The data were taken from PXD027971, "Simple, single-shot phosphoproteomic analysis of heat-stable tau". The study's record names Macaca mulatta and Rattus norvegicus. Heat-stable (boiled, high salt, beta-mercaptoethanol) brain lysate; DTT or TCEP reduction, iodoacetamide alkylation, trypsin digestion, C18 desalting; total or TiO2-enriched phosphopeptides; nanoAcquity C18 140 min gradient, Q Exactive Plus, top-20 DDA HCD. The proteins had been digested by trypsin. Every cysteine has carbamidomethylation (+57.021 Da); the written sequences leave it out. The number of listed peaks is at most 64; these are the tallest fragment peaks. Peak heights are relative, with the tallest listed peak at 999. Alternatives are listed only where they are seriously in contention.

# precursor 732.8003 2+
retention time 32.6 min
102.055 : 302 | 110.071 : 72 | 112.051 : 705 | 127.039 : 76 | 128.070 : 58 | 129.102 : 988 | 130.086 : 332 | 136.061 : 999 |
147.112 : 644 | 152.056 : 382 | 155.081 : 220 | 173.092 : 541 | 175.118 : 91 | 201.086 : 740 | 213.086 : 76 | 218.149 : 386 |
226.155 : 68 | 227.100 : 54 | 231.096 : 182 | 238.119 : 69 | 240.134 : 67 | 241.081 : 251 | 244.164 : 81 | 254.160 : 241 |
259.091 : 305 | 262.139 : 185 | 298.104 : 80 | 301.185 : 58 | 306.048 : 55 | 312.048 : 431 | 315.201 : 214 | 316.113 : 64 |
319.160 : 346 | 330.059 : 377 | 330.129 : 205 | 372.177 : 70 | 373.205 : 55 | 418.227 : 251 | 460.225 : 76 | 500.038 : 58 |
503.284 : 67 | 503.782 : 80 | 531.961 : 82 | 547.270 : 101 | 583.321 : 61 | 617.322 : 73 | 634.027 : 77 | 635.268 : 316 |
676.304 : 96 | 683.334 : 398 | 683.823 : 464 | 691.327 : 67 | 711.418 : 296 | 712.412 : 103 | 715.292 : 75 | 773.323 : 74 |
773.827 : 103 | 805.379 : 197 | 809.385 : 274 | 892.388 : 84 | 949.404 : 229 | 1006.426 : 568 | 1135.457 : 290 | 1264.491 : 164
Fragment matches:
y1 147.112
y2 262.139
y3 319.160
y4 418.227
y5 547.270
y6 676.304
y8 892.388
y9 949.404
y10 1006.426
y11 1135.457
b2 201.086
b3 330.129
y1-H2O 129.102
y1-NH3 130.086
a2 173.092
int EEG-H2O 298.104
int EEG 316.113
E immonium 102.055
Candidates: {"AEEEGGSEEEVGDK": "99%"}
Modified residues: none | Elemental formula: C57H89N15O30 | Monoisotopic mass: 1463.5900 Da | Bonds covered: 11 of 13 | Protein: Neurofilament medium polypeptide (Nefm, P12839) | Organism: Rattus norvegicus | Measured neutral mass: 1463.586 Da